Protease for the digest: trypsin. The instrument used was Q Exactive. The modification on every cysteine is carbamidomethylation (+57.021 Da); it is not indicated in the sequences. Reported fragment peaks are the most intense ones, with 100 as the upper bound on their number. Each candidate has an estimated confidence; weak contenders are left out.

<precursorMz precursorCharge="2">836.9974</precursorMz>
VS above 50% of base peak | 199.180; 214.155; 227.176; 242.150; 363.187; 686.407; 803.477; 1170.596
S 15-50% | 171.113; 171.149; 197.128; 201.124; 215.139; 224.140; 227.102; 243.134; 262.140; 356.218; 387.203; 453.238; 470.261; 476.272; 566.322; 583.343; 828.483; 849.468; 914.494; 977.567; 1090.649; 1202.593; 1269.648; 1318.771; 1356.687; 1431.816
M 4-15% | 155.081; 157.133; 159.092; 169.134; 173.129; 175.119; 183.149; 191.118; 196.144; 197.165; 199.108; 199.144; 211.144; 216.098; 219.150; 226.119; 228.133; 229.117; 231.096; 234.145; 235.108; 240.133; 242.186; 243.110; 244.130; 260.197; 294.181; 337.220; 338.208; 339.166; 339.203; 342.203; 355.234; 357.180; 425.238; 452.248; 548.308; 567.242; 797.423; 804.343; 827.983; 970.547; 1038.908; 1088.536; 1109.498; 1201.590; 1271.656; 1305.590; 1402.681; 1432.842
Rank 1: QIIDLIKYPIITDK
Confidence: 0.99
Other possibilities: -
Theoretical neutral mass: 1671.9811 Da
Precursor mass error: -0.5 ppm
Share of listed intensity explained: 56%
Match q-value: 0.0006
Residues whose order the peaks leave open: Q1-I2, P9-I10, D13-K14
Matched peaks: 183.149 int. PI-CO, 197.128 int. IT-H2O, 199.180 int. II-CO, 201.124 int. ID-CO, 211.144 int. PI, 214.155 a2, 215.139 int. IT, 224.140 b2-H2O, 227.176 int. II, 229.117 int. ID, 242.150 b2, 242.186 int. IK, 244.130 y2-H2O, 262.140 y2, 337.220 b3-H2O, 338.208 b3-NH3, 342.203 int. IID, 355.234 b3, 363.187 y3, 425.238 y7(2+), 452.248 b4-H2O, 453.238 b4-NH3, 470.261 b4, 476.272 y4, 566.322 b5-NH3, 583.343 b5, 686.407 y6, 828.483 parent-NH3(2+), 849.468 y7, 977.567 y8, 1090.649 y9, 1318.771 y11